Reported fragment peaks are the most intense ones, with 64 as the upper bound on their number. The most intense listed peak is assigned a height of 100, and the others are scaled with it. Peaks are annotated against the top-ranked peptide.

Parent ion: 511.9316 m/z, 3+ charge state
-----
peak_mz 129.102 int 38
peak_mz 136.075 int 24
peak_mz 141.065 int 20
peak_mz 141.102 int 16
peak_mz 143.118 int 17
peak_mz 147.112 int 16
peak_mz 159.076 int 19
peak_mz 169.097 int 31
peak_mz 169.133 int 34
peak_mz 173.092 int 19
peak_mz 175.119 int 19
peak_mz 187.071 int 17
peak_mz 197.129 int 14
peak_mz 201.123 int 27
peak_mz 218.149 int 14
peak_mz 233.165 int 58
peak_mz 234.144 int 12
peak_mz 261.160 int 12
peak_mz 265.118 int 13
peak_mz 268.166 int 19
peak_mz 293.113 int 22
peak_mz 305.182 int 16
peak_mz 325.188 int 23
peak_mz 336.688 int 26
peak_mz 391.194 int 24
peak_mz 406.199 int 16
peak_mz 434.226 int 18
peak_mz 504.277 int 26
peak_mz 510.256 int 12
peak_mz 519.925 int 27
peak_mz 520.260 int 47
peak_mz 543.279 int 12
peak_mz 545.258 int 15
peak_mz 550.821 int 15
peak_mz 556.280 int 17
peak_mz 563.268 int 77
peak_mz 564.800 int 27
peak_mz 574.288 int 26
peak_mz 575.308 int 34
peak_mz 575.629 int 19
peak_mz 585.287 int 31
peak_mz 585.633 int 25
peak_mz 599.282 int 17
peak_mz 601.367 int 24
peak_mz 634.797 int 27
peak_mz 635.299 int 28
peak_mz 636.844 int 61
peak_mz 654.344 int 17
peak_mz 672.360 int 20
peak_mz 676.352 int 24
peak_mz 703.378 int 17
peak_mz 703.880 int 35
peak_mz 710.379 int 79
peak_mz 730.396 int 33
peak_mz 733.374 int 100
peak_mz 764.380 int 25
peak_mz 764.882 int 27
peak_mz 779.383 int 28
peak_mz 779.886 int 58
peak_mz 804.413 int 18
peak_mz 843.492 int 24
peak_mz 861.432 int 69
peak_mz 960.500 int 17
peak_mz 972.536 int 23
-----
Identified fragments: y1 = 147.112 | y2 = 234.144 | y3 = 305.182 | y4 = 434.226 | y5 = 563.268 | y6 = 676.352 | y7 = 733.374 | y8 = 804.413 | y9 = 861.432 | y10 = 960.500 | y12 2+ = 564.800 | b2 = 293.113 | b3 = 406.199 | b5 = 574.288 | y1-H2O = 129.102 | y5-H2O = 545.258 | b5-H2O = 556.280 | a2 = 265.118 | int PAV = 268.166 | int PAVG = 325.188 | Y immonium = 136.075
Candidate peptides:
- EYIPAVGAGIEEASK (confidence 99%)
Modified residues: none; Chemical formula: C68H108N16O24; Calculated monoisotopic mass: 1532.7722 Da; Protein: Elongation factor G (fusA, C0D873); Neutral mass: 1532.773 Da; Order not fixed by the main ion series: E1-Y2, P4-A5

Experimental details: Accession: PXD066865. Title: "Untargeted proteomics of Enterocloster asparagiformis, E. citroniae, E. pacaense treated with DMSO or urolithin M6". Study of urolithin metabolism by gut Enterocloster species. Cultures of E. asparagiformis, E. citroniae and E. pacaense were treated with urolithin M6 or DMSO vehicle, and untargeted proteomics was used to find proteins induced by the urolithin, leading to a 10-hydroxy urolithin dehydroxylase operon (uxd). Sample conditions: material: cell lysate; treatment: vehicle (DMSO); time: 4 h. Digested with trypsin. The experiment used Orbitrap Fusion as its mass spectrometer.